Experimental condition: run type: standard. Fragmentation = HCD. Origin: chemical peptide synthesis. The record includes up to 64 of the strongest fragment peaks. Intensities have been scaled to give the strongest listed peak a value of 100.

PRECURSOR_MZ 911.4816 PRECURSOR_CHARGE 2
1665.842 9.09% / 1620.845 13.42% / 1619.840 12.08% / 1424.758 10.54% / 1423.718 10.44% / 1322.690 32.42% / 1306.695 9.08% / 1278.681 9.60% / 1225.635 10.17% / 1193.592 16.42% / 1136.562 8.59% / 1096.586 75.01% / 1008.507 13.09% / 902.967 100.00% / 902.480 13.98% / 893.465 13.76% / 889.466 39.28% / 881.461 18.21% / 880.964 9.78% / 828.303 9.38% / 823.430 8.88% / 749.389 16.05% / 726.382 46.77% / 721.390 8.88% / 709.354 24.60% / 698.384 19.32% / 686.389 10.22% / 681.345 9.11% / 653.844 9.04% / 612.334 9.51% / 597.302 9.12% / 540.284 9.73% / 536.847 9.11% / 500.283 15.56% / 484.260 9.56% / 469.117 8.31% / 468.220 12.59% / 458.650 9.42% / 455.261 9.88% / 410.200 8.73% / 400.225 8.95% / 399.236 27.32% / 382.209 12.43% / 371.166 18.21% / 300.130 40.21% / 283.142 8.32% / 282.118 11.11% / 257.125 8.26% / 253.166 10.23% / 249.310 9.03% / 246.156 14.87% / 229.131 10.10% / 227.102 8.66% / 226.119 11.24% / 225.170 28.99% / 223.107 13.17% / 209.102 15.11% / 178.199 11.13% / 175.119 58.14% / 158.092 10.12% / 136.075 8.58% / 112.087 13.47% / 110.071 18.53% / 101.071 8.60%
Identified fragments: imm(Q) (101.071), imm(R-NH3) (112.087), y1-NH3 (158.092), y1 (175.119), int(PE) (227.102), y2-NH3 (229.131), y2 (246.156), b2-NH3 (253.166), int(QQ) (257.125), int(PGQ) (283.142), int(GQQG) (371.166), b3-NH3 (382.209), b3 (399.236), int(PGQQG) (468.220), b4 (500.283), y11-NH3++ (540.284), b11++ (597.302), b12++ (653.844), y7 (686.389), a6 (698.384), b6-NH3 (709.354), b6 (726.382), b7 (823.430), p-H2O++ (902.480), p-NH3++ (902.967), b9 (1008.507), y11 (1096.586), b10 (1136.562), b11 (1193.592), y12 (1225.635), a12 (1278.681), b12 (1306.695), y13 (1322.690), y14 (1423.718), y16 (1665.842)
Best candidate: RLETPEPGQQGLQAAAR
Confidence: 0.99
Other possibilities: none found
Calculated monoisotopic mass: 1820.9493 Da
Precursor error: -0.4 ppm
Explained intensity: 63%
Cleavages seen: 12 of 16
Observed mass: 1820.949 Da